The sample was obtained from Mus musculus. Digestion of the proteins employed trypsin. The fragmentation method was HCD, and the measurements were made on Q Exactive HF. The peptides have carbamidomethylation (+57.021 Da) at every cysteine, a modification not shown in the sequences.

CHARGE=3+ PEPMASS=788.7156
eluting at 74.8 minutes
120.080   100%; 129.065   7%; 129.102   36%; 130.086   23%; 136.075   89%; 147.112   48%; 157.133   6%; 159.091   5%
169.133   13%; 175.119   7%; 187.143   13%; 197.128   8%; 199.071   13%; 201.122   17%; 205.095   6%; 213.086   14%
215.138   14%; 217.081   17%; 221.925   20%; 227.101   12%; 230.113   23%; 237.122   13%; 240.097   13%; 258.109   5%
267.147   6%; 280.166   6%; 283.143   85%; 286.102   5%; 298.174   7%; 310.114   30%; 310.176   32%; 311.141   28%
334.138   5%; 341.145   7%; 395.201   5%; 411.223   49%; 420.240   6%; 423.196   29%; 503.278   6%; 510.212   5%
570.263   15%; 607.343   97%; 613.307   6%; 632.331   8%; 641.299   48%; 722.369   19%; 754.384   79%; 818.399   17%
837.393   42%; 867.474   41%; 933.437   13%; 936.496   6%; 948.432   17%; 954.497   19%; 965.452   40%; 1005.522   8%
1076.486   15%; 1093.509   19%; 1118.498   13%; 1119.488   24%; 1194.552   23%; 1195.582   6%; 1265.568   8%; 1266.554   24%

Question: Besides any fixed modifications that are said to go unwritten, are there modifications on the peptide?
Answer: No, nothing to report.

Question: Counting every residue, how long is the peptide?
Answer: 21 residues in total.

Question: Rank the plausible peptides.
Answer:
#1 GDHLFALLSSETQQDDPVTYK - firm

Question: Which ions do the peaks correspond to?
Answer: 120.080 imm(F), 129.102 y1-H2O, 130.086 y1-NH3, 136.075 imm(Y), 147.112 y1, 169.133 internal PV-CO, 197.128 internal PV, 199.071 internal SE-H2O, 201.122 internal LS, 213.086 internal DP, 217.081 internal SE, 230.113 internal TQ, 280.166 internal PVT-H2O, 298.174 internal PVT, 310.114 b3, 310.176 y2, 395.201 a4, 411.223 y3, 423.196 b4, 570.263 b5, 607.343 y5, 613.307 a6, 641.299 b6, 722.369 y6, 754.384 b7, 837.393 y7, 867.474 b8, 936.496 b9-H2O, 948.432 y8-NH3, 954.497 b9, 965.452 y8, 1076.486 y9-NH3, 1093.509 y9, 1194.552 y10